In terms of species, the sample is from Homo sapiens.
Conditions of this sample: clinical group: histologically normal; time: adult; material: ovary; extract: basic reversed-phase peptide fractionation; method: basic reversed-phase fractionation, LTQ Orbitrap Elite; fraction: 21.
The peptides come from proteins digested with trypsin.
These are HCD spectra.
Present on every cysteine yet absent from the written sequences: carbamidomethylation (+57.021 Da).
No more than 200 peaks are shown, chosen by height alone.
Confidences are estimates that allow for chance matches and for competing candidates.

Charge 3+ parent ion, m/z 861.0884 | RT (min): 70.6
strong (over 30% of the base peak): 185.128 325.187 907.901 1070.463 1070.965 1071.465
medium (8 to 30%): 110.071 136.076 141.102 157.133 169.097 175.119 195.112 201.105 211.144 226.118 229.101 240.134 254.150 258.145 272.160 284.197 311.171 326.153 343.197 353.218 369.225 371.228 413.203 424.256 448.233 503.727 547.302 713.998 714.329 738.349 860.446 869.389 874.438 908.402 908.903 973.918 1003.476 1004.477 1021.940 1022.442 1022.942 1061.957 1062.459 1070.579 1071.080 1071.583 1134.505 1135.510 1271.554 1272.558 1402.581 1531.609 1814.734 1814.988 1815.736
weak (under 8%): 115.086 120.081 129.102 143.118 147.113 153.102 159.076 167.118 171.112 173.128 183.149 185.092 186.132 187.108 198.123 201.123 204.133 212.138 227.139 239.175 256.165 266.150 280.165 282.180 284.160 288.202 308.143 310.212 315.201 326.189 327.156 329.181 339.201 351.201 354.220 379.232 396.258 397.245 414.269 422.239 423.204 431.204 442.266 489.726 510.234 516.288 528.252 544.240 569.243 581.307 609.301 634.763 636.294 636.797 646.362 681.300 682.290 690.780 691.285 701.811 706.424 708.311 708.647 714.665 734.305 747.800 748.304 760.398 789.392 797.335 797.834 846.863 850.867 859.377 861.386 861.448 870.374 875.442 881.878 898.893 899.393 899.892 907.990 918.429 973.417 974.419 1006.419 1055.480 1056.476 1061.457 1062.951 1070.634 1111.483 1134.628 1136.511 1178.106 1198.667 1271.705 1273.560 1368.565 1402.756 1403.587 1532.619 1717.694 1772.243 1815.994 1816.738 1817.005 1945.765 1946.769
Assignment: LAVSAPPMPSVEMHMENNVVCIR (confidence 99%)
Molecular formula: C109H181N31O33S4; Calculated monoisotopic mass: 2580.2321 Da; Error: +4.4 ppm; Bond coverage: 9 of 22; Species: Homo sapiens; Order taken from the database: L1-A2, P6-M13, H14-V19
Peak assignments:
mz,ion
110.071,imm. H
157.133,a2
167.118,b2-H2O
175.119,y1
185.128,b2
186.132,b2+i
240.134,int AVS-H2O
258.145,int AVS
266.150,int APP
284.160,int PSV
284.197,b3
288.202,y2
326.153,int PPM
327.156,int PPM+i
329.181,int AVSA
353.218,b4-H2O
354.220,b4-H2O+i
371.228,b4
413.203,int PSVE
414.269,a5
423.204,int PPMP
424.256,b5-H2O
431.204,y3-NH3
442.266,b5
448.233,y3
510.234,int PPMPS
544.240,int PSVEM
547.302,y4
609.301,int PPMPSV
636.294,y10(2+)
636.797,y10(2+)+i
681.300,int PSVEMH